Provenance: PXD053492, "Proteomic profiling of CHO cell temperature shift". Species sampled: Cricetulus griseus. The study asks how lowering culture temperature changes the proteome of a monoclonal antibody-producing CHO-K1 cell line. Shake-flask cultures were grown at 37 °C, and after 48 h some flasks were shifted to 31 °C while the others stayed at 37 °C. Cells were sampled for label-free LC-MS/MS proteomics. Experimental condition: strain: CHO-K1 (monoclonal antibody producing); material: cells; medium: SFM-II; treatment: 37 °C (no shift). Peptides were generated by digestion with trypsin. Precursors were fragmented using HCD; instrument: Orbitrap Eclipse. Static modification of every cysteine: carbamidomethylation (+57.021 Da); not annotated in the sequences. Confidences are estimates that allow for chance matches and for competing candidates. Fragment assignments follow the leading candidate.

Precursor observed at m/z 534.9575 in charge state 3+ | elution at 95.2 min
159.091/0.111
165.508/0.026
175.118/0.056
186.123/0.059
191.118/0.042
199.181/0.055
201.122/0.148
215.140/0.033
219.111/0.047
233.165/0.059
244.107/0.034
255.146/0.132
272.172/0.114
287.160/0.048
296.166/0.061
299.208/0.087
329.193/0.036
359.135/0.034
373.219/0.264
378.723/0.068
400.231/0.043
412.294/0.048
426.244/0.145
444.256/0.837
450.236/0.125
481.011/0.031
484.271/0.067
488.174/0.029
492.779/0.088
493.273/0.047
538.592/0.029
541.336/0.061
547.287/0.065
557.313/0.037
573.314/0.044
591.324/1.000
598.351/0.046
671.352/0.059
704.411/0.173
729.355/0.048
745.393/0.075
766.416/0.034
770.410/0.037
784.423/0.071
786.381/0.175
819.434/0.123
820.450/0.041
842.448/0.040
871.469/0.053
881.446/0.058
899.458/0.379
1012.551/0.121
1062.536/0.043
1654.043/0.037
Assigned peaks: {"175.118": "y1", "272.172": "y2", "373.219": "y3", "444.256": "y4", "591.324": "y5", "296.166": "y5 2+", "704.411": "y6", "819.434": "y7", "1062.536": "y9", "745.393": "y13 2+", "299.208": "b3", "412.294": "b4", "541.336": "b5", "598.351": "b6", "899.458": "b8", "450.236": "b8 2+", "1012.551": "b9", "255.146": "y2-NH3", "426.244": "y4-H2O", "573.314": "y5-H2O", "287.160": "y5-H2O 2+", "766.416": "b7-H2O", "881.446": "b8-H2O", "871.469": "a8", "186.123": "internal-GK", "191.118": "internal-FA-CO", "219.111": "internal-FA", "244.107": "internal-GW", "359.135": "internal-GWD", "488.174": "internal-EGWD", "159.091": "immonium W"}
Proposed peptide: IGKLEGWDLFATPR, almost certain
Modifications: none
Theoretical neutral mass: 1601.8566 Da
Explained intensity: 77%
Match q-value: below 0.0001
Neutral mass: 1601.851 Da
Order not fixed by the main ion series: G2-K3